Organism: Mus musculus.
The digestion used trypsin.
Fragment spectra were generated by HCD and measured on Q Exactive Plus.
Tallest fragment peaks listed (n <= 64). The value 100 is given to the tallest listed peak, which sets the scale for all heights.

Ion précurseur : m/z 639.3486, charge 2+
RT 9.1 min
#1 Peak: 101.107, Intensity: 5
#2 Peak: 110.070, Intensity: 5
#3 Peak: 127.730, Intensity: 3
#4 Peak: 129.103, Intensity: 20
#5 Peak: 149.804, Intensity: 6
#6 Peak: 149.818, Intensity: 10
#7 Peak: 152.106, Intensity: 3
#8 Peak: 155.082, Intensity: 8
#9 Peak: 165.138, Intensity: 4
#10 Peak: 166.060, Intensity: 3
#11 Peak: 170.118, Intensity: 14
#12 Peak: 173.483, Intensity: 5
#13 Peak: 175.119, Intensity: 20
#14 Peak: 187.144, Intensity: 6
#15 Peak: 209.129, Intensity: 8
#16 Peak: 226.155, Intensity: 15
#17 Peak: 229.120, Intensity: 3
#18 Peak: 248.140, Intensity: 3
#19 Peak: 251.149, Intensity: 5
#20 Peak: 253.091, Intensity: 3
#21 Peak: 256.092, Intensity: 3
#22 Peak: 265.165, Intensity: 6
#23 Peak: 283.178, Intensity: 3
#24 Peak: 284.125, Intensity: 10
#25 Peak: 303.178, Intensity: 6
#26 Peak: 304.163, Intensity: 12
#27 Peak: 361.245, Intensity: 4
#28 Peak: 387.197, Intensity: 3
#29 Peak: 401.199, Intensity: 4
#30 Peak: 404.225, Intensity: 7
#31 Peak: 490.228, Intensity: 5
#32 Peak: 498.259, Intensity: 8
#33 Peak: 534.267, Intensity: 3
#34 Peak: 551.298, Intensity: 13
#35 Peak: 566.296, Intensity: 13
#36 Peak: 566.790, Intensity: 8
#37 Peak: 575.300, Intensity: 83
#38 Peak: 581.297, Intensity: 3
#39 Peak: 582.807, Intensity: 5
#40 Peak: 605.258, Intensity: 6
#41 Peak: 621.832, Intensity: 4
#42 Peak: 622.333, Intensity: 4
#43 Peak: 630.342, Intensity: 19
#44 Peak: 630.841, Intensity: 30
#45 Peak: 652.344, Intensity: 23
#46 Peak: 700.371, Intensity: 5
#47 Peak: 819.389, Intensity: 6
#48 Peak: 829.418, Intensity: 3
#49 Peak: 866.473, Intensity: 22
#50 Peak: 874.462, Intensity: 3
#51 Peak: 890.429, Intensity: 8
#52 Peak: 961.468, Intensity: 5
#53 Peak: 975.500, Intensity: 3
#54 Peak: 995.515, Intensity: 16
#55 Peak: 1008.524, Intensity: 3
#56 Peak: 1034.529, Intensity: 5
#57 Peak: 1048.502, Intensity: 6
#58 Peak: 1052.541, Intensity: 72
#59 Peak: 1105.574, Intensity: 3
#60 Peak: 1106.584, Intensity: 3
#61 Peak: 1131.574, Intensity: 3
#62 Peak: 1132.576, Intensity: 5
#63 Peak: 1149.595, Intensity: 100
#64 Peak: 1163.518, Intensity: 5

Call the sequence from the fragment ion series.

Precursor m/z = 639.3486, charge = 2+, neutral mass = 1276.683 Da.

y series, C-terminal end first, starting from the mass of water plus a proton (19.018):
y1 175.119: +156.101 = R
y2 303.178: +128.059 = Q
y3 404.225: +101.047 = T
y4 551.298: +147.073 = F
y5 652.344: +101.046 = T
y 866.473: +214.129 = a gap that may be L/I + T (this step gives no order)
y 995.515: +129.042 = E
y 1052.541: +57.026 = G
y 1149.595: +97.054 = P
From the final y ion to the whole peptide (MH+): 128.09 = K

With a proton (1.007) as the starting point, the b ladder from the N-terminus reads:
b2 226.155: +225.148 = a gap that may be K + P (this step gives no order)
b3 283.178: +57.023 = G
b 874.462: +591.284 = an open gap
Subtract the last b ion from the whole peptide (MH+, less water): 385.22 = an open gap

So far the sequence reads KPGE[214.129 Da]TFTQR, with masses in place of the unread parts.

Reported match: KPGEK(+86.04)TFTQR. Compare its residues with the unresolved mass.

Gap 214.129 -> K(+86.04) (214.132)
Whole peptide: calculated 1276.678 Da, measured 1276.683.

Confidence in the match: very likely
Ion assignments: {"a1": 101.107, "internal-PG": 155.082, "y1": 175.119, "b2-NH3": 209.129, "b2": 226.155, "b3-H2O": 265.165, "b3": 283.178, "internal-PGE": 284.125, "y2": 303.178, "y3-NH3": 387.197, "y3": 404.225, "y7²⁺": 498.259, "y4-NH3": 534.267, "y4": 551.298, "y9-H2O²⁺": 566.296, "y9-NH3²⁺": 566.790, "y9²⁺": 575.300, "prec-H2O²⁺": 630.342, "prec-NH3²⁺": 630.841, "y5": 652.344, "y6": 866.473, "b7": 874.462, "y7": 995.515, "y8-H2O": 1034.529, "y8": 1052.541, "y9-H2O": 1131.574, "y9-NH3": 1132.576, "y9": 1149.595}